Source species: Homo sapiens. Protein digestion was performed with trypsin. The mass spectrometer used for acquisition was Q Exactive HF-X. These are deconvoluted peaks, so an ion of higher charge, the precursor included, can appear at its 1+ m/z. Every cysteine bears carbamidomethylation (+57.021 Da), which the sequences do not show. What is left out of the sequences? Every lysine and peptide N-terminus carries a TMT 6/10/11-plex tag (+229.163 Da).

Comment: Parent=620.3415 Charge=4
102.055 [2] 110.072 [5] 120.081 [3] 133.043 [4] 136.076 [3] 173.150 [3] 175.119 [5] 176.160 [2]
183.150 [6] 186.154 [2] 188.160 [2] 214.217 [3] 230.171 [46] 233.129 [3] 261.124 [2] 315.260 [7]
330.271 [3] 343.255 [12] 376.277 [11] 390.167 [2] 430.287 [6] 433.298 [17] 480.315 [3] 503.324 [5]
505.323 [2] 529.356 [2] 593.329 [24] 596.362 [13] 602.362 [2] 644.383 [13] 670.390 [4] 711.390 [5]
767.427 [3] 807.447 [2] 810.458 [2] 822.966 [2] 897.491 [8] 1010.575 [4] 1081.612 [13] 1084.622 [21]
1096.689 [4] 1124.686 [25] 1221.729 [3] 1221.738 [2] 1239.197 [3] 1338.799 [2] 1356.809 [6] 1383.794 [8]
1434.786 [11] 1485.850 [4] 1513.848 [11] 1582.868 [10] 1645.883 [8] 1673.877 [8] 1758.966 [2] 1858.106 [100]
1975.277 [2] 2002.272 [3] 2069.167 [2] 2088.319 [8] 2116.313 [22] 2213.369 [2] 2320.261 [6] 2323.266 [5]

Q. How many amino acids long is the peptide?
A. The peptide has 15 residues.

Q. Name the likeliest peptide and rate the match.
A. {"IHTGEKPYECLVCGK": 0.99}

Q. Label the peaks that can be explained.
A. 102.055 [Imm-E]; 110.072 [Imm-H]; 133.043 [Imm-C(cam)]; 136.076 [Imm-Y]; 230.171 [intact tag]; 315.260 [a1]; 343.255 [b1]; 376.277 [y1]; 390.167 [internal-PYE]; 433.298 [y2]; 480.315 [b2]; 593.329 [y3]; 602.362 [b7-H2O++]; 767.427 [b5]; 1096.689 [a6]; 1124.686 [b6]; 1221.738 [b7]; 1485.850 [a9]; 1513.848 [b9]; 1645.883 [a10]; 1673.877 [b10]